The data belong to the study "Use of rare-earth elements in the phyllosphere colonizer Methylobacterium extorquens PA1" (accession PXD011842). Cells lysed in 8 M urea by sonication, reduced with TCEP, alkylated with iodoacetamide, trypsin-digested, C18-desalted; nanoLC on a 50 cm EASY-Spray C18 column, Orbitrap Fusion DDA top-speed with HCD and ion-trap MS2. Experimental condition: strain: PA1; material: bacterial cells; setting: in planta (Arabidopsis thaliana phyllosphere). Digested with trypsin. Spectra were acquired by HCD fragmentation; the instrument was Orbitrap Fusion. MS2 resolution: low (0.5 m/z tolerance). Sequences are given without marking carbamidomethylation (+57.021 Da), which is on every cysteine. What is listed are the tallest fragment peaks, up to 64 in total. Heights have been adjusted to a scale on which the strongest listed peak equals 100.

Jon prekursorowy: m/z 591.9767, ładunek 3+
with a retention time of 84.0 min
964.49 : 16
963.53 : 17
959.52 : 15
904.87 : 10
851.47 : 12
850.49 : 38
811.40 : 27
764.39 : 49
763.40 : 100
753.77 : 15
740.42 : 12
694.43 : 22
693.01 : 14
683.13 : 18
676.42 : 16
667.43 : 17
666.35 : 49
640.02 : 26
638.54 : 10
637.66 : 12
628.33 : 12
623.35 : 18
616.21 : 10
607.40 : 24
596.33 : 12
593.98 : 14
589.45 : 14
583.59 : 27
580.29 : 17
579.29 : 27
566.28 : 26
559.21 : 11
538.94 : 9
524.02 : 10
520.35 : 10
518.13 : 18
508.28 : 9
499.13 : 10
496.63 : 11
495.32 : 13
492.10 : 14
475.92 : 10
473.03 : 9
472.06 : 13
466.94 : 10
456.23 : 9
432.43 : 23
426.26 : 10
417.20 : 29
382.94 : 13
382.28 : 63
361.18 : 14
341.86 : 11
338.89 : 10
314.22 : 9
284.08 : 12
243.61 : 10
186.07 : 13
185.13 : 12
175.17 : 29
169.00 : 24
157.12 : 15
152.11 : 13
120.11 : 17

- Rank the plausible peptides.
    GQGGLLDVALSPSFAADR, 99%

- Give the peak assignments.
  120.11 -> Imm-F | 157.12 -> y1-H2O | 175.17 -> y1 | 186.07 -> b2 | 361.18 -> y3 | 382.28 -> y7++ | 508.28 -> b6-H2O | 579.29 -> y5 | 589.45 -> b13-H2O++ | 623.35 -> b7-H2O | 666.35 -> y6 | 667.43 -> y6 13C | 740.42 -> b8 | 763.40 -> y7 | 764.39 -> y7 13C | 811.40 -> b9 | 850.49 -> y8 | 851.47 -> y8 13C | 963.53 -> y9

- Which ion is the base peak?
  Identity of m/z 763.40: y7 - the last 7 residues (PSFAADR), charge 1+.

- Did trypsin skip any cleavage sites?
  Zero.

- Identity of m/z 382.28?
  m/z: 382.28 | Ion: y7++ | Description: the last 7 residues (PSFAADR), charge 2+